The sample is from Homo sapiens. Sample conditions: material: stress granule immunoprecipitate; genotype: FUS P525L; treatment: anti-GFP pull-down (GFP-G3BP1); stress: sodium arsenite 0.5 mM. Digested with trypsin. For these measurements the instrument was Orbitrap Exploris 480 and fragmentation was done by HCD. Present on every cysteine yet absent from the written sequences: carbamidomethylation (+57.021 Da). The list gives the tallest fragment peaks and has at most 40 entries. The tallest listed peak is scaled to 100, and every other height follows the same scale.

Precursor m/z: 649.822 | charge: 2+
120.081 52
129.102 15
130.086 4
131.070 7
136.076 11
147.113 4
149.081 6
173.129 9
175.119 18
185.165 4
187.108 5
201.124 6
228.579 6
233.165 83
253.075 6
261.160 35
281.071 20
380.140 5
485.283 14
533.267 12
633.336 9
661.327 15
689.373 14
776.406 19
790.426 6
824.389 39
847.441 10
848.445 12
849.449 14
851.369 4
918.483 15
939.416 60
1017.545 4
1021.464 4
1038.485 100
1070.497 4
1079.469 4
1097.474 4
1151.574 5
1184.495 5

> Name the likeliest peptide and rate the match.
FIVDYQTQER (prob. 0.99)

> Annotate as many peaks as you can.
* 175.119 = y1
* 533.267 = y4
* 661.327 = y5
* 824.389 = y6
* 939.416 = y7
* 1038.485 = y8
* 1151.574 = y9
* 261.160 = b2
* 1021.464 = y8-17
* 233.165 = a2
* 120.081 = Imm-F
* 136.076 = Imm-Y

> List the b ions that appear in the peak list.
b2.

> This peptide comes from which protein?
TBC1 domain family member 31 (TBC1D31, Q96DN5), residues 683 to 692.